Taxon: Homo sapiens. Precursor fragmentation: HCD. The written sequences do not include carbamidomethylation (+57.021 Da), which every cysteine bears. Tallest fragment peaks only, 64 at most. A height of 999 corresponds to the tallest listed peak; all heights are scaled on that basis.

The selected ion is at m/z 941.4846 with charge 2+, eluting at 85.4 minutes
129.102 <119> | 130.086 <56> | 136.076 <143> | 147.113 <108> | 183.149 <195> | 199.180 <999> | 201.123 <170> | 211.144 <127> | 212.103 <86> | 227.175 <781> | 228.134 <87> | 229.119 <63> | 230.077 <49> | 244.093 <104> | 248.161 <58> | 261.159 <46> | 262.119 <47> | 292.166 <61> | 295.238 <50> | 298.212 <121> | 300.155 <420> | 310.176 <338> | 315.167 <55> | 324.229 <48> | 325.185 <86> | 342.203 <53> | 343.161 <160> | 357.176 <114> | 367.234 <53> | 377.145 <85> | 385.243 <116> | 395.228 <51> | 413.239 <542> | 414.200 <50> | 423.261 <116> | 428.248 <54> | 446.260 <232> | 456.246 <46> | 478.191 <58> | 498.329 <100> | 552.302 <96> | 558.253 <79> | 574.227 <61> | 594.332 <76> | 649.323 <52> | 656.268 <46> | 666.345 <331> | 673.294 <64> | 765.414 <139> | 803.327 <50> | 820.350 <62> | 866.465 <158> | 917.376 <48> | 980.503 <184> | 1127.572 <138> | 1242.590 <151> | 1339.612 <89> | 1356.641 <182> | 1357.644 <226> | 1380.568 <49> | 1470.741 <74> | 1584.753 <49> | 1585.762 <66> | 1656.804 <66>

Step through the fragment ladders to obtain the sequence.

From precursor m/z 941.4846 and charge 2+, the neutral mass comes to 1880.955 Da.

In the y series, reading runs from the C-terminus and begins at water plus a proton (19.018):
y1 147.113: +128.095 = K
y2 310.176: +163.063 = Y
y3 423.261: +113.085 = L/I
y4 552.302: +129.041 = E
y5 666.345: +114.043 = N
y6 765.414: +99.069 = V
y7 866.465: +101.051 = T
y8 980.503: +114.038 = N
y9 1127.572: +147.069 = F
y10 1242.590: +115.018 = D
y11 1356.641: +114.051 = N
y13 1584.753: +228.112 = possibly D + L/I, or E + V, or M + P
Step from the final y ion to the whole peptide (MH+): 297.21 = a stretch of undetermined residues

b series, read from the N-terminus, beginning at a proton (1.007):
b2 227.175: +226.168 = tentatively L/I + L/I
b3 298.212: +71.037 = A
b4 413.239: +115.027 = D

b 413.239 plus y 1356.641 differs from the neutral mass plus two protons by 113.09 = L/I

Together the steps give [226.168 Da]ADLNDFNTVNELYK, with each open stretch written as its mass. L is written for L/I.

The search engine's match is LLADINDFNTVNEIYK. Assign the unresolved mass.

226.168 Da is LL, whose residues add up to 226.168.
The whole peptide comes to 1880.952 Da, against 1880.955 measured.

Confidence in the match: 99%
Fragment matches:
129.102 → y1-H2O
130.086 → y1-NH3
136.076 → Imm-Y
147.113 → y1
199.180 → a2
201.123 → int(TV)
227.175 → b2
228.134 → int(IN)
229.119 → int(DI)
230.077 → int(ND)
244.093 → int(NE)
262.119 → int(FN)
292.166 → y2-H2O
298.212 → b3
300.155 → int(LAD)
310.176 → y2
315.167 → int(NTV)
343.161 → int(DIN)
357.176 → int(NEI)
377.145 → int(NDF)
385.243 → a4
395.228 → b4-H2O
413.239 → b4
414.200 → int(ADIN)
423.261 → y3
456.246 → int(VNEI)
478.191 → int(DFNT)
552.302 → y4
649.323 → y5-NH3
666.345 → y5
765.414 → y6
866.465 → y7
980.503 → y8
1127.572 → y9
1242.590 → y10
1339.612 → y11-NH3
1356.641 → y11
1357.644 → y11 isotope
1584.753 → y13
1585.762 → y13 isotope